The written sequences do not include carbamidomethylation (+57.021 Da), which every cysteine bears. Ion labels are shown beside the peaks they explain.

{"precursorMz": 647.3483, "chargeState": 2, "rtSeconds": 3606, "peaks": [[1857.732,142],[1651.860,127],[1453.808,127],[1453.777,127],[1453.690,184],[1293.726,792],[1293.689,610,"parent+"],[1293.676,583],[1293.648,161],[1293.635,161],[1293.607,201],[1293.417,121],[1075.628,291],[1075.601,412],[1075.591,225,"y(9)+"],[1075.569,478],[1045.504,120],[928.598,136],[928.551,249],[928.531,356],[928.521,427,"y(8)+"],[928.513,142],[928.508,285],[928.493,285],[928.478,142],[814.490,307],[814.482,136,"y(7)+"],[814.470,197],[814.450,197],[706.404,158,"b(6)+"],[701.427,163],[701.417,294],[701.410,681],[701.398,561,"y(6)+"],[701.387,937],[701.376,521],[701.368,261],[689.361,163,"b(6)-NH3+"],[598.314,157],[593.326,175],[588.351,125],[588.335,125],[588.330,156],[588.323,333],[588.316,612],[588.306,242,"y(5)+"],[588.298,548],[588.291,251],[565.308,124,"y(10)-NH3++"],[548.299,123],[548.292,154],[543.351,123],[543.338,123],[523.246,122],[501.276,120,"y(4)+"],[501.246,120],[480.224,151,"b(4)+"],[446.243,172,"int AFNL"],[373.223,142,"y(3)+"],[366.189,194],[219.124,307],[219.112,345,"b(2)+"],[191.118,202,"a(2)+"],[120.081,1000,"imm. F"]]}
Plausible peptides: {"FAFNLLSQTPR": "99%"}
Molecular formula: C60H92N16O16; Precursor mass error: -4.4 ppm; Explained intensity: 27%; Bonds covered: 7 of 10; Neutral mass: 1292.682 Da

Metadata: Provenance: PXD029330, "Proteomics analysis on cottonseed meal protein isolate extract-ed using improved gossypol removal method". Source species: Gossypium hirsutum. The sample: material: cottonseed meal protein isolate; treatment: gossypol removal (phosphoric acid in ethanol). Digestion protease: trypsin. For these measurements the instrument was TripleTOF 6600.